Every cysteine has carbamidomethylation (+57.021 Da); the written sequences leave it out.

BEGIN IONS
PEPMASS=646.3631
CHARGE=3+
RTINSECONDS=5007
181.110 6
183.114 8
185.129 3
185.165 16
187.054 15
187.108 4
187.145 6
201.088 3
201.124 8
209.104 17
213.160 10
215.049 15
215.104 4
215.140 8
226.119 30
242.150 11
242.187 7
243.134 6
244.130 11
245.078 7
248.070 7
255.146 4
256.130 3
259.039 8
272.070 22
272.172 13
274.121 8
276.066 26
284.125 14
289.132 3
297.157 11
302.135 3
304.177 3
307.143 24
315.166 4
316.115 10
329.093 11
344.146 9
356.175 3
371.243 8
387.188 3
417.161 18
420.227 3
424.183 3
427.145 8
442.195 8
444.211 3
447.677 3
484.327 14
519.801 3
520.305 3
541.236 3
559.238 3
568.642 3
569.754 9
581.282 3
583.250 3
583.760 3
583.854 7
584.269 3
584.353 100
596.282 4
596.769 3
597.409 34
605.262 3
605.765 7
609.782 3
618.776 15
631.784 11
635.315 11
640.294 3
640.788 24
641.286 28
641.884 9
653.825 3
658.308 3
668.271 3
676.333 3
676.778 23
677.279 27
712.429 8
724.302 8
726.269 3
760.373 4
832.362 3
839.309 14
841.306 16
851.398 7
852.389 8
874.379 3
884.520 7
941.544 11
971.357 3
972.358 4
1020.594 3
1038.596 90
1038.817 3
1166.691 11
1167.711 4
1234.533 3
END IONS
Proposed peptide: (+43.01)-VTAEDVLKPGTADILVPR, probability 0.85
Mods: carbamylation on the N-terminus | Calculated monoisotopic mass: 1936.0629 Da | Share of listed intensity explained: 34% | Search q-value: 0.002 | Precursor neutral mass: 1936.067 Da
Labelled peaks: 226.119 (b2-H2O); 244.130 (b2); 255.146 (y2-NH3); 256.130 (PGT internal); 272.172 (y2); 284.125 (TAE-H2O internal); 297.157 (b3-H2O); 302.135 (TAE internal); 315.166 (b3); 316.115 (AED internal); 344.146 (EDV internal); 371.243 (y3); 417.161 (TAED internal); 442.195 (PGTAD internal); 444.211 (b4); 484.327 (y4); 519.801 (y10²⁺); 520.305 (y10²⁺ 13C); 559.238 (b5); 583.854 (y11²⁺); 597.409 (y5); 640.294 (b6-H2O); 658.308 (b6); 712.429 (y6); 884.520 (y8); 941.544 (y9); 1020.594 (y10-H2O); 1038.596 (y10); 1166.691 (y11)

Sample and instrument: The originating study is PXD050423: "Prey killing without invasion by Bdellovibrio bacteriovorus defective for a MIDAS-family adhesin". Urea denaturation, TCEP reduction, chloroacetamide alkylation, LysC and trypsin digestion, C18 stage-tip desalting; nanoLC (C18, 120 min gradient) on Q Exactive, DDA, HCD. Sample conditions: organism: Escherichia coli prey with Bdellovibrio bacteriovorus predator; strain: B. bacteriovorus HD100 Δbd0875 on E. coli S17-1; material: empty bdelloplasts enriched by Percoll gradient; genotype: predator deletion of bd0875 (MIDAS adhesin). Proteins were proteolysed with trypsin. Precursors were fragmented using HCD; instrument: Q Exactive.